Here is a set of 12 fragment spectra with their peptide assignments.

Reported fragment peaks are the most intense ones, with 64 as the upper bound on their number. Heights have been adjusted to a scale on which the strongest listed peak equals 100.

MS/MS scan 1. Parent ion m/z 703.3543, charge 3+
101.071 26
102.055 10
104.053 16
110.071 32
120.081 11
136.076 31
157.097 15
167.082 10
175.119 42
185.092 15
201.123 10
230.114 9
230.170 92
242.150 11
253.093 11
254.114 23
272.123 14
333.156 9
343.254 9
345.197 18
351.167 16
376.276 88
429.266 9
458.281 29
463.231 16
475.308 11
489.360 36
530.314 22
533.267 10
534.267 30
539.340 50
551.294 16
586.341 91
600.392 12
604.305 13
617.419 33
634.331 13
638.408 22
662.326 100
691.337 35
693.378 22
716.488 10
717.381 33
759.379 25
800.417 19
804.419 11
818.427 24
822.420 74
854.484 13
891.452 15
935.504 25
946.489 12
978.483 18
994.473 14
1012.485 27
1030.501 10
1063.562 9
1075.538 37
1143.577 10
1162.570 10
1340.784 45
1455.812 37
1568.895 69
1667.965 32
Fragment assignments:
y1 +R	175.119
y5	533.267
y6 +A	604.305
y7 +S	691.337
y8 +L	804.419
y9 +S	891.452
y10 +S	978.483
y11 +P	1075.538
y12 +S	1162.570
b1 +[+229.1629]-D	345.197
b2 +I	458.281
b3 +Q	586.341
b4 +M	717.381
b5 +T	818.427
b6 +Q	946.489
b5-H2O	800.417
int SPS-H2O	254.114
int SPS	272.123
Imm-Q	101.071
Imm-M	104.053
cleaved tag	230.170
Matches:
  [+229.1629]-DIQMTQSPSSLSASVGDR | 99%
Modified residues: a TMT 6/10/11-plex tag on the N-terminus
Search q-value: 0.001
Measured neutral mass: 2107.041 Da

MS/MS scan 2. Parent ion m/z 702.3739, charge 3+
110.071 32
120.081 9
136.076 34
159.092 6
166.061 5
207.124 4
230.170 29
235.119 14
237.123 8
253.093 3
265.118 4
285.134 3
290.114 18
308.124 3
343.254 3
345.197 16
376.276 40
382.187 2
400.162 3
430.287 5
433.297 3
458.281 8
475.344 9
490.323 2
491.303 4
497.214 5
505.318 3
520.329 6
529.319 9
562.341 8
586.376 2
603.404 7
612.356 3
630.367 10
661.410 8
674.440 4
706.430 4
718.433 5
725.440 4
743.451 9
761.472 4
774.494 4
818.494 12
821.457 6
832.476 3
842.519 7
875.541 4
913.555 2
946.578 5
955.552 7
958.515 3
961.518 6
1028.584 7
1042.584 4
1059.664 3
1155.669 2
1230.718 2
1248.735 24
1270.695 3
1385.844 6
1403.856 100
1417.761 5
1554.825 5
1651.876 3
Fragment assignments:
y1 +K[+229.1629]	376.276
y2 +G	433.297
y3 +S	520.329
y5 +SV	706.430
y6 +D	821.457
y7 +H	958.515
b1 +[+229.1629]-I	343.254
b2 +F	490.323
b3 +I	603.404
b4 +N[+0.9840]	718.433
b5 +N	832.476
b6 +E	961.518
Imm-H	110.071
Imm-F	120.081
Imm-W	159.092
cleaved tag	230.170
Matches:
  [+229.1629]-IFIN[+0.9840]NEWHDSVSGK[+229.1629] | 95%
Modified residues: a TMT 6/10/11-plex tag on the N-terminus, deamidation on N4 and a TMT 6/10/11-plex tag on K14
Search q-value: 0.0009
Measured neutral mass: 2104.100 Da

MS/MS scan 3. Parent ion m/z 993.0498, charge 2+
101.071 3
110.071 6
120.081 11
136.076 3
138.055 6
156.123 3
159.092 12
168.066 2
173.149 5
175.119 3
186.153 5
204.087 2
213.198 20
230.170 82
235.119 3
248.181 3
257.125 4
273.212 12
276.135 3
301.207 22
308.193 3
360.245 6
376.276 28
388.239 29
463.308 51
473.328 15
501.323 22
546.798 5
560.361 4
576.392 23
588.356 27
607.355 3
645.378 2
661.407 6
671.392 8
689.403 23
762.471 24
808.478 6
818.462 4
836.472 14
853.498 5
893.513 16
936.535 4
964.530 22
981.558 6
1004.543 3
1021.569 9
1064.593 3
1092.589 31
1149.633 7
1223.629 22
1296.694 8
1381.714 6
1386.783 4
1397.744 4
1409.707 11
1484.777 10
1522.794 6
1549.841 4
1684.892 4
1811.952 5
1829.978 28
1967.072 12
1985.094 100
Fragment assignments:
y1 +K[+229.1629]	376.276
y2 +S	463.308
y3 +I	576.392
y4 +W	762.471
y5 +M	893.513
y6 +Q	1021.569
y7 +Q	1149.633
y8 +F	1296.694
y9 +T	1397.744
y10 +S	1484.777
y12 +SL	1684.892
b1 +[+229.1629]-A	301.207
b2 +S	388.239
b3 +L	501.323
b4 +S	588.356
b5 +T	689.403
b6 +F	836.472
b7 +Q	964.530
b8 +Q	1092.589
b9 +M	1223.629
b10 +W	1409.707
b11 +I	1522.794
y6-NH3	1004.543
b5-H2O	671.392
b6-H2O	818.462
a1	273.212
a2	360.245
a3	473.328
a4	560.361
a5	661.407
a6	808.478
a7	936.535
a8	1064.593
a10	1381.714
parent	1985.094
int QQ	257.125
int FQ	276.135
Imm-Q	101.071
Imm-F	120.081
Imm-W	159.092
cleaved tag	230.170
Matches:
  [+229.1629]-ASLSTFQQMWISK[+229.1629] | 99%
Modified residues: a TMT 6/10/11-plex tag on the N-terminus and a TMT 6/10/11-plex tag on K13
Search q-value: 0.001
Measured neutral mass: 1984.085 Da

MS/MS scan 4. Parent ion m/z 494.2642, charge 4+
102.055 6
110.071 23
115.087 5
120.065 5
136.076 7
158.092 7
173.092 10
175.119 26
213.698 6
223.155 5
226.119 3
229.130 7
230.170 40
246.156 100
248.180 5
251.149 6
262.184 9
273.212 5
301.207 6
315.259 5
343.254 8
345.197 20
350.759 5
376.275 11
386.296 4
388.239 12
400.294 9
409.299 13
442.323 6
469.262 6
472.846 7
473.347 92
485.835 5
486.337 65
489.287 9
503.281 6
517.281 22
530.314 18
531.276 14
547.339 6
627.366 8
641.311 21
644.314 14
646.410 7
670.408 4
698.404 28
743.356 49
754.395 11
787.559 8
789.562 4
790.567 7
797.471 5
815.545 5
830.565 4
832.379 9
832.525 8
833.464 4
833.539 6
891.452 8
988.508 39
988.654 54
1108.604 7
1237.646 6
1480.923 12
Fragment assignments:
y1 +R	175.119
y6	641.311
y7 +I	754.395
y8 +H	891.452
b1 +[+229.1629]-A	301.207
b2 +S	388.239
b3 +E	517.281
y1-NH3	158.092
a1	273.212
a3	489.287
Imm-E	102.055
Imm-H	110.071
cleaved tag	230.170
Matches:
  [+229.1629]-ASEPQEVLHIGSAHNR | 90%
Modified residues: a TMT 6/10/11-plex tag on the N-terminus
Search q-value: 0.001
Measured neutral mass: 1973.028 Da

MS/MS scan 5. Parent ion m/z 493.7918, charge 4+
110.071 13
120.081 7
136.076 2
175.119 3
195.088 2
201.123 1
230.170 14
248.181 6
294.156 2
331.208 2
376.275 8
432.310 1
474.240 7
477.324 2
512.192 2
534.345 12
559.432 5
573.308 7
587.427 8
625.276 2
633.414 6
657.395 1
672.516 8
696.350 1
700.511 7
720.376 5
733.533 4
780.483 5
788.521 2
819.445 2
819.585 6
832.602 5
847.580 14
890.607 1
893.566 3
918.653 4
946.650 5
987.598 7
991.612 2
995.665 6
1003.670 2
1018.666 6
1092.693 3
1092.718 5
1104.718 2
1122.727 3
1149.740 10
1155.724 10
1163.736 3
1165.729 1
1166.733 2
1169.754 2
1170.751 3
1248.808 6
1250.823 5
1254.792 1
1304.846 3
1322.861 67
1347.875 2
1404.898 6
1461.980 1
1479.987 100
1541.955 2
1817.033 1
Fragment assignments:
y1 +K[+229.1629]	376.275
y2 +K[+229.1629]	733.533
y3 +V	832.602
y4 +Y	995.665
y5 +P	1092.718
y6 +G	1149.740
y7 +V	1248.808
y8 +V	1347.875
y9 +G	1404.898
y10 +H	1541.955
b6	625.276
a2	201.123
Imm-H	110.071
Imm-Y	136.076
cleaved tag	230.170
Matches:
  IDAMHGVVGPYVK[+229.1629]K[+229.1629] | 99%
Modified residues: a TMT 6/10/11-plex tag on K13 and a TMT 6/10/11-plex tag on K14
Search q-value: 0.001
Measured neutral mass: 1971.138 Da

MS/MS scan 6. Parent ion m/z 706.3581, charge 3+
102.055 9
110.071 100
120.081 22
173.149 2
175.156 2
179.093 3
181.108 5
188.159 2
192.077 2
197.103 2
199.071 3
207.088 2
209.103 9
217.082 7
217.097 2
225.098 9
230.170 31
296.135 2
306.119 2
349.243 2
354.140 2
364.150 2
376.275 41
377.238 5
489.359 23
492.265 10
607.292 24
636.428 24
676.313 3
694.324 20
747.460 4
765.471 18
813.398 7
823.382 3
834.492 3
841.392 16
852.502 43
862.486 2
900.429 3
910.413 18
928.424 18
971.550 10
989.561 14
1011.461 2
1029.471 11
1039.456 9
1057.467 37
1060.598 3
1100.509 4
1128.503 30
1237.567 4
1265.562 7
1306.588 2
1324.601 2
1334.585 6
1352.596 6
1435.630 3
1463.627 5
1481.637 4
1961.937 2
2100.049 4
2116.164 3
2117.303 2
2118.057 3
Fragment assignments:
y1 +K[+229.1629]	376.275
y2 +L	489.359
y3 +F	636.428
y4 +E	765.471
y5 +S	852.502
y6 +H	989.561
y7 +A	1060.598
y12++	813.398
b1 +[+229.1629]-F	377.238
b2 +D	492.265
b3 +D	607.292
b4 +S	694.324
b5 +F	841.392
b6 +S	928.424
b7 +E	1057.467
b8 +A	1128.503
b9 +H	1265.562
b10 +S	1352.596
b11 +E	1481.637
y4-H2O	747.460
y5-H2O	834.492
y6-H2O	971.550
b4-H2O	676.313
b5-H2O	823.382
b6-H2O	910.413
b7-H2O	1039.456
b10-H2O	1334.585
b11-H2O	1463.627
a1	349.243
a6	900.429
a7	1029.471
a8	1100.509
a9	1237.567
a10	1324.601
int AH-CO	181.108
int HS-CO	197.103
int SE-H2O	199.071
int HS-H2O	207.088
int AH	209.103
int SE	217.082
int HS	225.098
int AHS	296.135
int HSE	354.140
int FSE	364.150
Imm-E	102.055
Imm-H	110.071
Imm-F	120.081
cleaved tag	230.170
Matches:
  [+229.1629]-FDDSFSEAHSEFLK[+229.1629] | 99%
Modified residues: a TMT 6/10/11-plex tag on the N-terminus and a TMT 6/10/11-plex tag on K14
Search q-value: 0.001
Measured neutral mass: 2116.052 Da

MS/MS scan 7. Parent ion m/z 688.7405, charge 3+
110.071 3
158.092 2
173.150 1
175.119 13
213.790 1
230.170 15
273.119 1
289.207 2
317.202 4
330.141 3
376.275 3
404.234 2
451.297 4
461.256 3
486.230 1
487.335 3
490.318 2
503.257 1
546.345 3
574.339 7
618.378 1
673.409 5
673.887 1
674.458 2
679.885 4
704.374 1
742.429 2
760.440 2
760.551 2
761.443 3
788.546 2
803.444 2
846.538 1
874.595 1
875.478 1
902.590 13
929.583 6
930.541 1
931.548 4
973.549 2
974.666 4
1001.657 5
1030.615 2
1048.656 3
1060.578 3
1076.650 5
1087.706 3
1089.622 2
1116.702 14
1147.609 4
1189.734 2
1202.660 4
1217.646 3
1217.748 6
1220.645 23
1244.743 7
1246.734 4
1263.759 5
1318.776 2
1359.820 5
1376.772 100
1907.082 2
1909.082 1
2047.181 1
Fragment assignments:
y1 +K[+229.1629]	376.275
y2 +N	490.318
y3 +Q	618.378
y5 +EQ	875.478
b4	929.583
b5 +F	1076.650
b6 +L	1189.734
b7 +E	1318.776
a1	317.202
a2	674.458
a5	1048.656
cleaved tag	230.170
Matches:
  [+229.1629]-DK[+229.1629]VQFLEQQNK[+229.1629] | 90%
Modified residues: a TMT 6/10/11-plex tag on the N-terminus, a TMT 6/10/11-plex tag on K2 and a TMT 6/10/11-plex tag on K11
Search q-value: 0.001
Measured neutral mass: 2063.200 Da

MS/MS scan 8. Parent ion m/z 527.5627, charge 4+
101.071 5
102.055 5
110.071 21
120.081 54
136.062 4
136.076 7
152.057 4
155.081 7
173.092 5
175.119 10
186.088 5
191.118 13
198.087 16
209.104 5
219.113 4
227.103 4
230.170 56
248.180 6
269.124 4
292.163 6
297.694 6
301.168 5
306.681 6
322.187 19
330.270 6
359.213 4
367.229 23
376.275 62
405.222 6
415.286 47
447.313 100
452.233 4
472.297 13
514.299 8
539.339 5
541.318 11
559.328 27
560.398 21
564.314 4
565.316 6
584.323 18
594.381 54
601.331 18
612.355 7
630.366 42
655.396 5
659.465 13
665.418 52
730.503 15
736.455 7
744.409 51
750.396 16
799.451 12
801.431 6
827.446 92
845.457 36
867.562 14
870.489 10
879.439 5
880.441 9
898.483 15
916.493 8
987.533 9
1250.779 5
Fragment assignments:
y1 +K[+229.1629]	376.275
y2 +A	447.313
y3 +L	560.398
y4 +V	659.465
y5 +A	730.503
y6 +H	867.562
y10	1250.779
b2 +K[+229.1629]G	415.286
a1	330.270
int LAH	322.187
Imm-Q	101.071
Imm-E	102.055
Imm-H	110.071
cleaved tag	230.170
Matches:
  K[+229.1629]GPEDTAQLAHAVLAK[+229.1629] | 95%
Modified residues: a TMT 6/10/11-plex tag on K1 and a TMT 6/10/11-plex tag on K16
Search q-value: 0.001
Measured neutral mass: 2106.222 Da

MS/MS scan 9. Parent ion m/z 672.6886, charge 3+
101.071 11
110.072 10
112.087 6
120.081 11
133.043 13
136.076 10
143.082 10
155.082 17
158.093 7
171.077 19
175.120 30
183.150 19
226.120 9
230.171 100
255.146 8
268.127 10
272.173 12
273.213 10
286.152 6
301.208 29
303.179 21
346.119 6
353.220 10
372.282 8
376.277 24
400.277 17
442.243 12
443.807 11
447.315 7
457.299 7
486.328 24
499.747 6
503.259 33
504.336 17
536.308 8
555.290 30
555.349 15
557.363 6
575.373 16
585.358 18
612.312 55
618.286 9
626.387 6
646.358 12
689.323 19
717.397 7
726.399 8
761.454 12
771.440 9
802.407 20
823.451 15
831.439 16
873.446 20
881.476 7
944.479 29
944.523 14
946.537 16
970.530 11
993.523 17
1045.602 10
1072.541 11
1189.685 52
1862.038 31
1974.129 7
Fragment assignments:
y1 +R	175.120
y2 +Q	303.179
y4 +AE	503.259
y5 +D	618.286
y6 +A	689.323
y7 +I	802.407
y8 +A	873.446
y9 +A	944.479
y10 +Q	1072.541
b2 +K[+229.1629]Q	486.328
b3 +C[+57.0215]	646.358
b4 +A	717.397
b5 +N	831.439
b6 +L	944.523
y1-NH3	158.093
y2-NH3	286.152
int C[+57.0215]AN	346.119
Imm-Q	101.071
Imm-R-NH3	112.087
Imm-C(cam)	133.043
cleaved tag	230.171
Matches:
  K[+229.1629]QC[+57.0215]ANLQAAIADAEQR | 98%
Modified residues: a TMT 6/10/11-plex tag on K1 and carbamidomethylation on C3
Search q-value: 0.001
Measured neutral mass: 2015.044 Da

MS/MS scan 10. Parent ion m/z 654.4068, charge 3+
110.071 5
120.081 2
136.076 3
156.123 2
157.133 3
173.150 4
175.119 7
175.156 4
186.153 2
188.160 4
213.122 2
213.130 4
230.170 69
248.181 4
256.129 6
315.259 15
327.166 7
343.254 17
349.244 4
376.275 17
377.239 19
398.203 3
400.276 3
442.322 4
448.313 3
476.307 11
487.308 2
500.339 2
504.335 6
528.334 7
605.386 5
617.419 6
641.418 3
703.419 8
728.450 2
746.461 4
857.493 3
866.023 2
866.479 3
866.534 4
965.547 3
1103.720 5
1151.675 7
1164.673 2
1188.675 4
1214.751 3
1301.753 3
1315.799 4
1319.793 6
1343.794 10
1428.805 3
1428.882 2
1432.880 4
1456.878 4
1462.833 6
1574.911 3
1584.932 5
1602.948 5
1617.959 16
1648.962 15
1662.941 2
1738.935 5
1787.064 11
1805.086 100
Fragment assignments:
y1 +K[+229.1629]	376.275
y2 +Q	504.335
y3 +I	617.419
y4 +E	746.461
y5 +K[+229.1629]	1103.720
y7 +SE	1319.793
y8 +L	1432.880
y10 +GQ	1617.959
b1 +[+229.1629]-I	343.254
b2 +G	400.276
b3 +Q	528.334
b4 +L	641.418
b5 +S	728.450
b6 +E	857.493
b7 +K[+229.1629]	1214.751
b8 +E	1343.794
b9 +I	1456.878
b10 +Q	1584.932
y2-NH3	487.308
a1	315.259
a3	500.339
a8	1315.799
a9	1428.882
cleaved tag	230.170
Matches:
  [+229.1629]-IGQLSEK[+229.1629]EIQK[+229.1629] via the M+1 peak | 99%
Modified residues: a TMT 6/10/11-plex tag on the N-terminus, a TMT 6/10/11-plex tag on K7 and a TMT 6/10/11-plex tag on K11
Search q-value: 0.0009
Measured neutral mass: 1960.199 Da (M+1 peak)

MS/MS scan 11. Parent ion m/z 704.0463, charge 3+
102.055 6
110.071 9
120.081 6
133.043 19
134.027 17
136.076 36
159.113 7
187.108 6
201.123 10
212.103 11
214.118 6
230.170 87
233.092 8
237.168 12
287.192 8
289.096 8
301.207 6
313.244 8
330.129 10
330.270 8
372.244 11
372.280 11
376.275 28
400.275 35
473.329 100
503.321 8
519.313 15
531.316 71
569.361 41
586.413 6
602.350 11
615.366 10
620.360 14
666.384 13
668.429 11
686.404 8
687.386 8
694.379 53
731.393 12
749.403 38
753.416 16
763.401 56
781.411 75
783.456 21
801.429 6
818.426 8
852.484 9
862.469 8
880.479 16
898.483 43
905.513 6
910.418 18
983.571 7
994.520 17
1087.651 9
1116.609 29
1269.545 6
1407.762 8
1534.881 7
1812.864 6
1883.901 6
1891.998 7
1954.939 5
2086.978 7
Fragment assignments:
y6	905.513
y8 +PN	1116.609
b1 +[+229.1629]-G	287.192
b2 +L	400.275
b3 +M	531.316
b4 +Y	694.379
b5 +S	781.411
b6 +V	880.479
b7 +N	994.520
b13	1891.998
y2-H2O	201.123
b5-H2O	763.401
b6-H2O	862.469
a2	372.280
a3	503.321
a4	666.384
a5	753.416
a6	852.484
int VDD	330.129
int PNK[+229.1629]	569.361
int PNK[+229.1629]V	668.429
int NK[+229.1629]VD	686.404
int K[+229.1629]VDD	687.386
int PNK[+229.1629]VD	783.456
int PNK[+229.1629]VDD	898.483
Imm-Y	136.076
cleaved tag	230.170
Matches:
  [+229.1629]-GLMYSVNPNK[+229.1629]VDDLS | 99%
Modified residues: a TMT 6/10/11-plex tag on the N-terminus and a TMT 6/10/11-plex tag on K10
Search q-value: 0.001
Measured neutral mass: 2109.117 Da

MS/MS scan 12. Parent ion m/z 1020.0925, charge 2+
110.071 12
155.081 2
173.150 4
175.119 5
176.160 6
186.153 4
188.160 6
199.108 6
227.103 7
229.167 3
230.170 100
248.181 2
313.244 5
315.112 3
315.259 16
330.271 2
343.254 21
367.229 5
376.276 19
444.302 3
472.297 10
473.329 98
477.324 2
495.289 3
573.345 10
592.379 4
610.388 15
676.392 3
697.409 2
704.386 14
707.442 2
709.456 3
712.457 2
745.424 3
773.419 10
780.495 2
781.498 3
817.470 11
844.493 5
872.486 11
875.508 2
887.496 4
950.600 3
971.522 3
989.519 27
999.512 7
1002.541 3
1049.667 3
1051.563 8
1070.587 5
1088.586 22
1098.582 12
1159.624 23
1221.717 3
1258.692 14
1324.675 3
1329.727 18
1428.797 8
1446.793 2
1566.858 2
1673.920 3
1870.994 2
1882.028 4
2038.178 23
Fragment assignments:
y1 +K[+229.1629]	376.276
y2 +P	473.329
y3 +H	610.388
y4 +V	709.456
y5 +A	780.495
y7 +AV	950.600
y8 +V	1049.667
y10 +GD	1221.717
b1 +[+229.1629]-I	343.254
b2 +E	472.297
b3 +T	573.345
b4 +M	704.386
b5 +L	817.470
b7 +GD	989.519
b8 +V	1088.586
b9 +A	1159.624
b10 +V	1258.692
b11 +A	1329.727
b12 +V	1428.797
y3-H2O	592.379
a1	315.259
a2	444.302
a4	676.392
parent	2038.178
Imm-H	110.071
cleaved tag	230.170
y5 isotope	781.498
Matches:
  [+229.1629]-IETMLGDVAVAVHPK[+229.1629] via the M+1 peak | 99%
Modified residues: a TMT 6/10/11-plex tag on the N-terminus and a TMT 6/10/11-plex tag on K15
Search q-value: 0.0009
Measured neutral mass: 2038.170 Da (M+1 peak)

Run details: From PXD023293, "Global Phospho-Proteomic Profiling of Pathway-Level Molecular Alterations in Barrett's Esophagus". Sample origin: Homo sapiens. Peptides were produced with trypsin as the protease. MS used: Q Exactive HF-X. The software merged each recognised isotope cluster into one peak at charge 1.